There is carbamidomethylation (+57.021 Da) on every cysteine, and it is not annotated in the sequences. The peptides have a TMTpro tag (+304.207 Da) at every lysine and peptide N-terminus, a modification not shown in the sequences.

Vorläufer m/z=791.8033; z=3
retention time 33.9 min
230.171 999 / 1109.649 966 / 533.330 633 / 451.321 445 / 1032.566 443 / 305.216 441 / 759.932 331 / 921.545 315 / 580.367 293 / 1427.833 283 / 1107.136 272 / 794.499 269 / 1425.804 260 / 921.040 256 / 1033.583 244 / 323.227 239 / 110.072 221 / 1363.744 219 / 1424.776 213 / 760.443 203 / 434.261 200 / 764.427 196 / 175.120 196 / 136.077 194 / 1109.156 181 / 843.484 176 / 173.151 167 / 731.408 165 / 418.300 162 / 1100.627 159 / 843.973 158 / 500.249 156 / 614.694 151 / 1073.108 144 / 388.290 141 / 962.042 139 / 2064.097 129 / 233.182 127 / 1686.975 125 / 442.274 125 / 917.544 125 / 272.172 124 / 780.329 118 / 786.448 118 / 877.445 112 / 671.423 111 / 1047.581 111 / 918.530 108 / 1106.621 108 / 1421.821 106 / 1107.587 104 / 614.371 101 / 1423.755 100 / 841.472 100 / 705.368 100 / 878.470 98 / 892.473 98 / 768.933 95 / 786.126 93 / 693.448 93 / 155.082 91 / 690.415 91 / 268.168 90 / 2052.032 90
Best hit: LDLRDDKDTIEK - secure, 99%
PTMs: only the fixed ones
Molecular formula: C85[13C]21H180N20[15N]6O33
Matched intensity: 31%
Bond coverage: 9 of 11
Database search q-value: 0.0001
Precursor neutral mass: 2372.388 Da
Order not fixed by the main ion series: L3-R4, K7-D8
Fragment matches:
230.171 999 = ? / 1109.649 966 = ? / 533.330 633 = b2 / 451.321 445 = y1 / 1032.566 443 = b6 / 305.216 441 = tag ion / 759.932 331 = ? / 921.545 315 = y10(2+)+i / 580.367 293 = y2 / 1427.833 283 = ? / 1107.136 272 = ? / 794.499 269 = y4 / 1425.804 260 = ? / 921.040 256 = y10(2+) / 1033.583 244 = ? / 323.227 239 = ? / 110.072 221 = ? / 1363.744 219 = ? / 1424.776 213 = ? / 760.443 203 = ? / 434.261 200 = ? / 764.427 196 = ? / 175.120 196 = ? / 136.077 194 = ? / 1109.156 181 = ? / 843.484 176 = ? / 173.151 167 = ? / 731.408 165 = ? / 418.300 162 = b1 / 1100.627 159 = ? / 843.973 158 = ? / 500.249 156 = int. DLRD / 614.694 151 = ? / 1073.108 144 = ? / 388.290 141 = ? / 962.042 139 = b11(2+) / 2064.097 129 = ? / 233.182 127 = ? / 1686.975 125 = ? / 442.274 125 = ? / 917.544 125 = b5 / 272.172 124 = ? / 780.329 118 = ? / 786.448 118 = y8(2+) / 877.445 112 = ? / 671.423 111 = y6(2+) / 1047.581 111 = ? / 918.530 108 = ? / 1106.621 108 = ? / 1421.821 106 = ? / 1107.587 104 = ? / 614.371 101 = ? / 1423.755 100 = ? / 841.472 100 = ? / 705.368 100 = ? / 878.470 98 = ? / 892.473 98 = ? / 768.933 95 = ? / 786.126 93 = prec-17(3+) / 693.448 93 = y3 / 155.082 91 = ? / 690.415 91 = ? / 268.168 90 = ? / 2052.032 90 = ?

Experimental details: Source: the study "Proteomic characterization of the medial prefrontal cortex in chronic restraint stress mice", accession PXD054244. The sample under study is from Mus musculus. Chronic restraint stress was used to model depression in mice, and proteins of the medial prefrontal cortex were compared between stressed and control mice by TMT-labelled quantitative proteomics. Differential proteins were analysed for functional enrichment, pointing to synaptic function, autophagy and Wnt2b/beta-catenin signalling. Experimental condition: material: medial prefrontal cortex. The digestion used trypsin. The measurements were made on Orbitrap Fusion Lumos.